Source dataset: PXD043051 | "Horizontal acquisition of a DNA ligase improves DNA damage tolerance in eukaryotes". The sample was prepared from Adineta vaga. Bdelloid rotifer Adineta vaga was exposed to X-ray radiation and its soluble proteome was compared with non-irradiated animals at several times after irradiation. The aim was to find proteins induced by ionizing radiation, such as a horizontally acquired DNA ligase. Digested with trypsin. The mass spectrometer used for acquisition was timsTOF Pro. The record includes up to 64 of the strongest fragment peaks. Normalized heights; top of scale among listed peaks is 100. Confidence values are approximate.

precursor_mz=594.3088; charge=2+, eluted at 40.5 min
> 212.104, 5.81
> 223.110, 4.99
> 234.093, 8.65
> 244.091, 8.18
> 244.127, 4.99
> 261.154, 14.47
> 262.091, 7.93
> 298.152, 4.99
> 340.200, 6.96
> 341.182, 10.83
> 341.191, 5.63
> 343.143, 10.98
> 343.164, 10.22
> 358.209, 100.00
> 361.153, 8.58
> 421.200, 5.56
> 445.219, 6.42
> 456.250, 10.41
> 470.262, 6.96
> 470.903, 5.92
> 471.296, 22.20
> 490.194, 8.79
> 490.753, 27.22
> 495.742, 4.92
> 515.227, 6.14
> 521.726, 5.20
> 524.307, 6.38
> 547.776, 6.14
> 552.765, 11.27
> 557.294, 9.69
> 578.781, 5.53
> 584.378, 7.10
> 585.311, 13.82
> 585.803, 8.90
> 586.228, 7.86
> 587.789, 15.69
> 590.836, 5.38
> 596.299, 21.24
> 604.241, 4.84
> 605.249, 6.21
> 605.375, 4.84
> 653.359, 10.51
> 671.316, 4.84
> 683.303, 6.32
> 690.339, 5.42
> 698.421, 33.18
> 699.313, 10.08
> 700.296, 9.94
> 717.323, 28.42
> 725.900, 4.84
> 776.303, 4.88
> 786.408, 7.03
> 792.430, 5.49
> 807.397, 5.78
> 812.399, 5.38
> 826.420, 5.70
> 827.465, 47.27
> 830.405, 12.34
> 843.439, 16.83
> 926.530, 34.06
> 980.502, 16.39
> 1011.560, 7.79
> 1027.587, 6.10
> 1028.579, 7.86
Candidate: C[Carbamidomethyl]TVENLLPNK
ID confidence: 99%
Other contenders: none found
Mods: carbamidomethylation on C1 | Elemental formula: C50H86N14O17S | Calculated mass: 1186.6016 Da | Precursor mass error: +1.2 ppm | Bonds covered: 8 of 9
Fragment assignments: 212.104 (internal-PN), 234.093 (a2), 244.091 (internal-EN), 244.127 (y2-NH3), 261.154 (y2), 340.200 (y3-H2O), 341.182 (y3-NH3), 343.143 (b3-H2O), 343.164 (internal-VEN), 358.209 (y3), 361.153 (b3), 456.250 (internal-VENL), 470.262 (internal-ENLL), 471.296 (y4), 490.194 (b4), 584.378 (y5), 585.311 (parent-H2O++), 585.803 (parent-NH3++), 586.228 (b5-H2O), 604.241 (b5), 698.421 (y6), 699.313 (b6-H2O), 700.296 (b6-NH3), 717.323 (b6), 812.399 (b7-H2O), 827.465 (y7), 830.405 (b7), 926.530 (y8), 1027.587 (y9)